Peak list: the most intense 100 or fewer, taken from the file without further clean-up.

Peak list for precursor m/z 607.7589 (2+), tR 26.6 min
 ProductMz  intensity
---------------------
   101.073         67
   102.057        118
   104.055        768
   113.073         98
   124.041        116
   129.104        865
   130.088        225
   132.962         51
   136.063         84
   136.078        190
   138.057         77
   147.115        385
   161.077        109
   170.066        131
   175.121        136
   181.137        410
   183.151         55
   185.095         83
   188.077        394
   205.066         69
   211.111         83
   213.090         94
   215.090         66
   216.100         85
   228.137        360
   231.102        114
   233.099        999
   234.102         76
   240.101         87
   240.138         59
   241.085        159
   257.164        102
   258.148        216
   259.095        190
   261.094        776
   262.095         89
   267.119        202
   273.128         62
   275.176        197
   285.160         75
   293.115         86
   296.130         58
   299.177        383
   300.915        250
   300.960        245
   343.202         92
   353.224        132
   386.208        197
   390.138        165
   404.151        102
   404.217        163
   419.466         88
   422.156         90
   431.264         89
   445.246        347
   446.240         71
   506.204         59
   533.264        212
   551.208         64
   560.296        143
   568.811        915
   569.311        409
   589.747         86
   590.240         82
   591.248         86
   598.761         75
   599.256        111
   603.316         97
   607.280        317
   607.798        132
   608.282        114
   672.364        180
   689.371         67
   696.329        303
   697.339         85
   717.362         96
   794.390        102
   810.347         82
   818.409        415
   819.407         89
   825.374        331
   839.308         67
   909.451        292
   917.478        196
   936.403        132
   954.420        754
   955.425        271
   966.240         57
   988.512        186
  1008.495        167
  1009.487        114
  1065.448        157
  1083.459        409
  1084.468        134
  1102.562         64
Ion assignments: 147.115 y1, 275.176 y2, 404.217 y3, 533.264 y4, 696.329 y5, 825.374 y6, 954.420 y7, 1083.459 y8, 261.094 b2, 390.138 b3, 129.104 y1-18, 130.088 y1-17, 257.164 y2-18, 258.148 y2-17, 386.208 y3-18, 936.403 y7-18, 1065.448 y8-18, 233.099 a2, 551.208 int. EEEY, 101.073 immonium Q, 102.057 immonium E, 104.055 immonium M, 136.078 immonium Y, 234.102 a2 iso1, 262.095 b2 iso1, 955.425 y7 iso1, 1084.468 y8 iso1
Candidates, best first:
#1 MEEEYEEQK - secure
Molecular formula: C50H75N11O22S | Mass error: +18.4 ppm | Explained intensity: 45% | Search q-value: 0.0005 | Measured neutral mass: 1213.503 Da | Order not shown by the fragments: none

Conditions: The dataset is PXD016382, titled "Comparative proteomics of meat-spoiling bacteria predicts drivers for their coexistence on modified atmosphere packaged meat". The sample: material: bacterial cells; medium: meat simulation medium; time: exponential growth phase. Protein digestion was performed with trypsin. Fragment spectra were generated by HCD and measured on Q Exactive HF-X.